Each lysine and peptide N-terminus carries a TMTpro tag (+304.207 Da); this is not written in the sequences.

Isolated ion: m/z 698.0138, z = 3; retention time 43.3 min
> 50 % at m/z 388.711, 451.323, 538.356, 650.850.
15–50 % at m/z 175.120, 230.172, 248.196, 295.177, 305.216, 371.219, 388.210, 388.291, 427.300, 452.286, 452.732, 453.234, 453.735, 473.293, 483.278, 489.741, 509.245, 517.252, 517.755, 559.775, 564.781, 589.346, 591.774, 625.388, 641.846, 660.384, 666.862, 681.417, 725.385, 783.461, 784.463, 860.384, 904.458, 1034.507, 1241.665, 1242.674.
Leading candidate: FHADEEM(+15.99)EGTSSK
Confidence: almost certain, 99%
Modified residues: oxidation on M7 | Calculated mass: 2091.0076 Da | Intensity explained: 43% | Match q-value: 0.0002 | Protein's organism: Mus musculus | Observed mass: 2091.020 Da | Stretches of unproven order: M7-E8, G9-T10
Fragment assignments:
  295.177 b2^2
  305.216 tag ion
  388.210 b4^2
  451.323 y1
  452.286 b1
  452.732 b5^2
  517.252 b6^2
  517.755 b6^2 13C
  538.356 y2
  589.346 b2
  625.388 y3
  660.384 b3
  783.461 y5
  904.458 b5

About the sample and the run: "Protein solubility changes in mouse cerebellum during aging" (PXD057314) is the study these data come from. Organism of origin: Mus musculus. Digestion protease: trypsin. MS/MS on Orbitrap Exploris 480, fragmentation by HCD.